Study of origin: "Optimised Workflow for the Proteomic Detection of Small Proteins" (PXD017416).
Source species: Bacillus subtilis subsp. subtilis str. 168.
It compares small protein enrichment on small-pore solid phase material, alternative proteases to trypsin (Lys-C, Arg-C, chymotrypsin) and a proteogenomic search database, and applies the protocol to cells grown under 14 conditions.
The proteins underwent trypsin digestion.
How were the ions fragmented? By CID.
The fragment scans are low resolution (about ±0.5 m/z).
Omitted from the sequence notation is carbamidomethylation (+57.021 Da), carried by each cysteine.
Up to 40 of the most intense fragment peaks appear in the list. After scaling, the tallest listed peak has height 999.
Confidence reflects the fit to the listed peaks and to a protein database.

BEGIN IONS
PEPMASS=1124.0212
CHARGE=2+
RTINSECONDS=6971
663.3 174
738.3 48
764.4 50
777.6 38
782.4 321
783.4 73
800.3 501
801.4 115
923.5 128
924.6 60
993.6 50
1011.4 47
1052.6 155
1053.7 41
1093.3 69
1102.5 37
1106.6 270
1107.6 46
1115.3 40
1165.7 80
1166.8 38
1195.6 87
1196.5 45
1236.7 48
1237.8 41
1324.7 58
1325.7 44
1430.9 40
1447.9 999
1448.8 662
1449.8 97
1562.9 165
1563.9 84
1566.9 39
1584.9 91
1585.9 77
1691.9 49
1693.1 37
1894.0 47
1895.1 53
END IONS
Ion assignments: y5 or b12²⁺ at 663.3, b7-H2O at 782.4, b7 at 800.3, b7+i at 801.4, y7 at 923.5, y7+i at 924.6, b9 at 1011.4, y8 at 1052.6, y8+i at 1053.7, p-H2O²⁺ at 1115.3, y9 at 1165.7, y9+i at 1166.8, b11 at 1195.6, b11+i at 1196.5, y10 at 1236.7, y10+i at 1237.8, b12 at 1324.7, b12+i at 1325.7, y12-NH3 at 1430.9, y12 at 1447.9, y12+i at 1448.8, y13 at 1562.9, y13+i at 1563.9, b14-H2O at 1566.9, b14 at 1584.9, b14+i at 1585.9, y14 at 1691.9, y14+i at 1693.1, y16 at 1894.0, y16+i at 1895.1
Best hit: HTDTTEDPNAIEFISQWSR (99%)
Mods: none | Mass error: +1.7 ppm | Bonds covered: 9 of 18 | Residues the ladder does not order: H1-D3, P8-N9, F13-I14, S15-R19